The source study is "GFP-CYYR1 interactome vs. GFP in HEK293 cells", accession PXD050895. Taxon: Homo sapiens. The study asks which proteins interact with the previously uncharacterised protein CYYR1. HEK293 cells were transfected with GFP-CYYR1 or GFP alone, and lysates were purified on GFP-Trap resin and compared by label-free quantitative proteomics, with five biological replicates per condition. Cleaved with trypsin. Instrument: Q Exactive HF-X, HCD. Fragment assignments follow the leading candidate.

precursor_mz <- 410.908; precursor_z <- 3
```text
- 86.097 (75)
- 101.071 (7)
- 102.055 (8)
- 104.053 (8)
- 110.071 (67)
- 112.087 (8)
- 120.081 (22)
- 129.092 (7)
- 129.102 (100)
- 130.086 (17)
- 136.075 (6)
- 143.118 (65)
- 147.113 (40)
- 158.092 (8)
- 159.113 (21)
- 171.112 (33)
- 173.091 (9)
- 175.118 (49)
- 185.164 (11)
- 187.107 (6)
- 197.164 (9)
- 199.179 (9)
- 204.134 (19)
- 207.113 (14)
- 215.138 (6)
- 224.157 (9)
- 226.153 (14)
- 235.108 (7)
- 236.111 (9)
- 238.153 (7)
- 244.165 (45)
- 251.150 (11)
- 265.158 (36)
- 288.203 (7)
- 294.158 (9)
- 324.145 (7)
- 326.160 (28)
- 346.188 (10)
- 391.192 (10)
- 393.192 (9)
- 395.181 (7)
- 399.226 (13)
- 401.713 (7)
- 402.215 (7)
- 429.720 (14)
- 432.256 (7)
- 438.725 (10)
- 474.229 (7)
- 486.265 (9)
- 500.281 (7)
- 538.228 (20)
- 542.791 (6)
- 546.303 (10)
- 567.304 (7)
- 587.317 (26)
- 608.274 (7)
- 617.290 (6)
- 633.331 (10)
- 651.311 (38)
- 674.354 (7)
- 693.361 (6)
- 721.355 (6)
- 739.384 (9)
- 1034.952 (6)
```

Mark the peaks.
147.113: y1 +K; 244.165: y2 +P; 567.304: y4 +WH; 739.384: y6 +TA; 438.725: y7(2+) +H; 129.102: y1-H2O; 130.086: y1-NH3; 226.153: y2-H2O; 429.720: y7-H2O(2+); 486.265: y8-H2O(2+); 238.153: b4-NH3(2+); 395.181: internal AWH; 86.097: imm L/I; 110.071: imm H

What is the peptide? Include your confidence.
KILHTAWHPK
Conf.: confident
Alternatives: nothing close

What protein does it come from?
Serine/threonine-protein phosphatase 2A 55 kDa regulatory subunit B alpha isoform (PPP2R2A, P63151), residues 418 to 427.